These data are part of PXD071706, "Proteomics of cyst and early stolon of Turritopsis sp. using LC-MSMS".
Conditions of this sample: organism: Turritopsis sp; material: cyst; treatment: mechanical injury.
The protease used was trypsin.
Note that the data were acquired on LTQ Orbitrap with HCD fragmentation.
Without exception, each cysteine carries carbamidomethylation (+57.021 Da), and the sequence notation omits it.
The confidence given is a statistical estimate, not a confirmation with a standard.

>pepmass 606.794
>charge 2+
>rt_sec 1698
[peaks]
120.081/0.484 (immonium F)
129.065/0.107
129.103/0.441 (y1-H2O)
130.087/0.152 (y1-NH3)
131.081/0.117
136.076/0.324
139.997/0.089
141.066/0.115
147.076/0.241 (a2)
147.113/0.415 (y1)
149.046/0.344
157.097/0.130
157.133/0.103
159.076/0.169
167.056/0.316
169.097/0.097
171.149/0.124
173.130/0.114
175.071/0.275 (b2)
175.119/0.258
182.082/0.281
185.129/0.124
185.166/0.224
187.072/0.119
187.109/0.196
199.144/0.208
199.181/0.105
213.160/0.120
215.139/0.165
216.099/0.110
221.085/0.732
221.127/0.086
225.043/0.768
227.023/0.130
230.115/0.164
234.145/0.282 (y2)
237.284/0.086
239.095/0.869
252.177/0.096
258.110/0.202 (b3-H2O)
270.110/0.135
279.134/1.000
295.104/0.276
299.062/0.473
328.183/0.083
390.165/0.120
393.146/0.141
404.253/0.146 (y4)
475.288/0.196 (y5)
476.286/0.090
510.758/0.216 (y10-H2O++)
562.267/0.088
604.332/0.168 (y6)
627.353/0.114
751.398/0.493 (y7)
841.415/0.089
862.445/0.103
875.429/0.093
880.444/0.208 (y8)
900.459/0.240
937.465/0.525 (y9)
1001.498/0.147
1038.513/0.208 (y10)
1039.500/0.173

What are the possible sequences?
{"SSTGEFEAGISK": "99%"}